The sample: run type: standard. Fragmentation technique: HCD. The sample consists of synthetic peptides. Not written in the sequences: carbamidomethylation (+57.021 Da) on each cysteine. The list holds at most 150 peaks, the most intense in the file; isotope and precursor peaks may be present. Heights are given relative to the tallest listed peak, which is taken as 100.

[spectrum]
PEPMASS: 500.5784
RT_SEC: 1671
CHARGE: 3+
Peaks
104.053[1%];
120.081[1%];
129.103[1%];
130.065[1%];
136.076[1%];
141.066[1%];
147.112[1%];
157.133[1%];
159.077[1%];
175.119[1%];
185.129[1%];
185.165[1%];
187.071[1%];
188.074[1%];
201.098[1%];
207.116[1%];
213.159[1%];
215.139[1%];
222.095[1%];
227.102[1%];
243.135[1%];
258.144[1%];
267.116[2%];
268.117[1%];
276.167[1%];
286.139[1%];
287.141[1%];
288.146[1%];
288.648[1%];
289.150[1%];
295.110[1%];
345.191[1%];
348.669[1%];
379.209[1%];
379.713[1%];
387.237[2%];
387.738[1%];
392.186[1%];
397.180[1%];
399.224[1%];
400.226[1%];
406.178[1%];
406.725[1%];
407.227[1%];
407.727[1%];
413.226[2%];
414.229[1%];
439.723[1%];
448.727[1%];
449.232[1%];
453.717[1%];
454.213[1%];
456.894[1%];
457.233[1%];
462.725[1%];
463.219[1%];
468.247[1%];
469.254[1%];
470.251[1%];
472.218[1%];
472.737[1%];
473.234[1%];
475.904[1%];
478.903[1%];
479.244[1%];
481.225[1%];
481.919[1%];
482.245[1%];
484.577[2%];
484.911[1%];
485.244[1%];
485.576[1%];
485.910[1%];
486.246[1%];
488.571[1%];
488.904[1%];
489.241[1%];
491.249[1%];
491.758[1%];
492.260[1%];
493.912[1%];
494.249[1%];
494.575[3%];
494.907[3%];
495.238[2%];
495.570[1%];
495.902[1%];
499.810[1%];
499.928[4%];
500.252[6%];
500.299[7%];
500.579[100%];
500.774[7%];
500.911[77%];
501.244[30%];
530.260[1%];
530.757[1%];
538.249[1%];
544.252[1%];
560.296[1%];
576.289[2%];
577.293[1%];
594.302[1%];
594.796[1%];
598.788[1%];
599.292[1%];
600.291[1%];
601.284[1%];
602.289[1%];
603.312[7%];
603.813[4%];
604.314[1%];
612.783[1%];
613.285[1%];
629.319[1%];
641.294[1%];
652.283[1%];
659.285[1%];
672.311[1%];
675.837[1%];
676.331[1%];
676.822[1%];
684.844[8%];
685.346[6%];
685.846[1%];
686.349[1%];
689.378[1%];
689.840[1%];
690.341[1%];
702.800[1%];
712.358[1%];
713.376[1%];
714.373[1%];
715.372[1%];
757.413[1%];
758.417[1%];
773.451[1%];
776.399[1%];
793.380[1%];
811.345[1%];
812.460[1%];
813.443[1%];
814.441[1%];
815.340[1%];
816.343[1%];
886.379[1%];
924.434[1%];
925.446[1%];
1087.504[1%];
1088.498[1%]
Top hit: MYSRWSLYHTR - almost certain
PTMs: none
Chemical formula: C68H98N20O17S
Precursor mass error: -0.4 ppm
Share of listed intensity explained: 82%
Bonds covered: 9 of 10
Neutral mass: 1498.713 Da
Fragment assignments:
175.119 → y1 +R
276.167 → y2 +T
413.226 → y3 +H
207.116 → y3 2+
576.289 → y4 +Y
288.648 → y4 2+
689.378 → y5 +L
345.191 → y5 2+
776.399 → y6 +S
603.312 → y9 2+ +SRW
684.844 → y10 2+ +Y
295.110 → b2 +MY
538.249 → b4 +SR
811.345 → b6 +WS
406.178 → b6 2+
924.434 → b7 +L
462.725 → b7 2+
1087.504 → b8 +Y
544.252 → b8 2+
612.783 → b9 2+ +H
472.737 → y7-H2O 2+
473.234 → y7-NH3 2+
594.302 → y9-H2O 2+
594.796 → y9-NH3 2+
675.837 → y10-H2O 2+
676.331 → y10-NH3 2+
397.180 → b6-H2O 2+
453.717 → b7-H2O 2+
454.213 → b7-NH3 2+
267.116 → a2
494.575 → parent-H2O 3+
494.907 → parent-NH3 3+
500.579 → parent 3+
501.244 → internal SLYH
104.053 → immonium M
136.076 → immonium Y
268.117 → a2 isotope
289.150 → y4 2+ isotope
414.229 → y3 isotope
495.238 → parent-NH3 3+ isotope
495.570 → parent-NH3 3+ 2nd isotope
495.902 → parent-NH3 3+ 3rd isotope
500.911 → parent 3+ isotope
577.293 → y4 isotope
603.813 → y9 2+ isotope
604.314 → y9 2+ 2nd isotope
613.285 → b9 2+ isotope
685.346 → y10 2+ isotope
685.846 → y10 2+ 2nd isotope
686.349 → y10 2+ 3rd isotope
1088.498 → b8 isotope